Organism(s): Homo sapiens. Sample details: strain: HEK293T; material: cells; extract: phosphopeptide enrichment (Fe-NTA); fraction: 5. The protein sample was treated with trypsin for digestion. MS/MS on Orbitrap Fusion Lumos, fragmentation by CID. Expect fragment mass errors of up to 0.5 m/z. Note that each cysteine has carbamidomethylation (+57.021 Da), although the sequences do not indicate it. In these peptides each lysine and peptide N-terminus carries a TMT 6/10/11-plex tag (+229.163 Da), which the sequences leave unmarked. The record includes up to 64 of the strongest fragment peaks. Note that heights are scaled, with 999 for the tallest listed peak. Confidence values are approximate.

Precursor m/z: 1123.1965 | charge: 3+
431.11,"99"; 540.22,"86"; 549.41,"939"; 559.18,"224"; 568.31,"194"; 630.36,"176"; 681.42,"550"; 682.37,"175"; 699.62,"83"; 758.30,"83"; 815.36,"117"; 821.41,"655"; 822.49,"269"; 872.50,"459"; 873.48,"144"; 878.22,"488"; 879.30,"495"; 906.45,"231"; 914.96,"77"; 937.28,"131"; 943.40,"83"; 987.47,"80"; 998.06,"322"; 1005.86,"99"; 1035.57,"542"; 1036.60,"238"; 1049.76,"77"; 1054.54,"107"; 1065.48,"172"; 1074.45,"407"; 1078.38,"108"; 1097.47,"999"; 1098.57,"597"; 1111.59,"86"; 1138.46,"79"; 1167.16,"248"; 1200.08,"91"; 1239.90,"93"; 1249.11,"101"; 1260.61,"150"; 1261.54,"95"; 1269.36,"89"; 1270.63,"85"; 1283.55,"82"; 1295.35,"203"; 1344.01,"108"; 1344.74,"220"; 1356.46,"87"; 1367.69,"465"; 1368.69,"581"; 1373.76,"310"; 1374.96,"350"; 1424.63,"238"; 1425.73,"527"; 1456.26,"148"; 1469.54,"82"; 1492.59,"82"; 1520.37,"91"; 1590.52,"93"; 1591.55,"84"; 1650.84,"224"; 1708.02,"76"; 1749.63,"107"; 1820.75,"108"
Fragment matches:
m/z 431.11: y5
m/z 559.18: y7 +GA
m/z 630.36: y8 +A
m/z 758.30: y10 +GA
m/z 815.36: y11 +G
m/z 872.50: y12 +G
m/z 943.40: y13 +A
m/z 1097.47: y15 +PG
m/z 549.41: y15++
m/z 1283.55: y17 +GE
m/z 699.62: y19++ +GG
m/z 998.06: y24++
m/z 1054.54: y25++ +I
m/z 1138.46: y27++ +PA
m/z 1167.16: y28++ +G
m/z 1344.01: y32++
m/z 568.31: b3 +PLQ
m/z 681.42: b4 +L
m/z 906.45: b7 +PGA
m/z 1035.57: b8 +E
m/z 1260.61: b11 +GPA
m/z 1373.76: b12 +I
m/z 1469.54: b31++
m/z 1200.08: b24-H3PO4++
m/z 1356.46: b29-H3PO4++
m/z 1424.63: b30-H2O++
m/z 1295.35: y31++ or y32-H3PO4++
m/z 682.37: b4 isotope
m/z 873.48: y12 isotope
m/z 1036.60: b8 isotope
m/z 1098.57: y15 isotope
m/z 1261.54: b11 isotope
Peptide call: PLQLPGAEGPAIS[+79.9663]DGEEGGGEPGAGGGAAGAAGAGR 99%
PTMs: phosphorylation on S13
Molecular formula: C134[13C]4H221N41[15N]O54P
Precursor mass error: -0.1 ppm
Explained intensity: 55%
Bonds covered: 17 of 35
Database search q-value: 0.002
Source protein: La-related protein 1 (LARP1, Q6PKG0)
Position in protein: 78-113
Order taken from the database: P1-Q3, P5-A7, P10-A11, S13-E17, G20-E21, P22-G23, G27-A28, G30-A31, A32-R36